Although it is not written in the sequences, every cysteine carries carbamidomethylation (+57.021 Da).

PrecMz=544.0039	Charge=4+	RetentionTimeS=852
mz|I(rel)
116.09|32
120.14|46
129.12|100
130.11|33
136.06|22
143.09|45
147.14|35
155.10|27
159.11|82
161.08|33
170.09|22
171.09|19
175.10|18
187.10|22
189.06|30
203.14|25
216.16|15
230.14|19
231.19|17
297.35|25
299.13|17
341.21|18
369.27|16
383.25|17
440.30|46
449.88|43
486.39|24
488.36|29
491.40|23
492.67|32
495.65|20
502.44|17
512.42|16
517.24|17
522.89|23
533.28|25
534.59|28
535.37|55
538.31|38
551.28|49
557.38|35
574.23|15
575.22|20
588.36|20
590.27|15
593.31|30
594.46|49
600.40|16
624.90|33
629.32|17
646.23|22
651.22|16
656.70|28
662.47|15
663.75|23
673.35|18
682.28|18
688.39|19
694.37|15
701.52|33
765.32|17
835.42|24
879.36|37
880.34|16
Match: STWETNKFNGEGGGDGGGFKK
Probability correct: 0.99
Other contenders: none in contention
Formula: C94H137N27O33
Monoisotopic mass: 2171.9872 Da
Backbone bonds with an ion: 9 of 20
Protein: Nopp140, isoform E (Nopp140, M9PFZ1)
Position in protein: 662-682
Neutral mass: 2171.986 Da
Residues the ladder does not order: S1-T2, W3-E4, T5-K7, G10-E11, G14-D15, G16-K20
Fragment assignments:
- F immonium, 120.14
- y1-H2O, 129.12
- y1, 147.14
- W immonium, 159.11
- a2, 161.08
- b2, 189.06
- y6++, 297.35
- y8++, 383.25
- y10++, 440.30
- y12++, 533.28
- y17+++, 557.38
- y13++, 590.27
- y6, 593.31
- y19+++, 662.47
- y14++, 663.75
- y8, 765.32
- y17++, 835.42
- y10, 879.36
- y10 M+1, 880.34

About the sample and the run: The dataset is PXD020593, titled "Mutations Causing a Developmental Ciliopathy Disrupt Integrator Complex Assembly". Organisms in this study: Drosophila melanogaster and Homo sapiens. The sample: strain: S2. Protein digestion was performed with trypsin. Recorded on Orbitrap Fusion. Fragment m/z values are accurate only to about 0.5.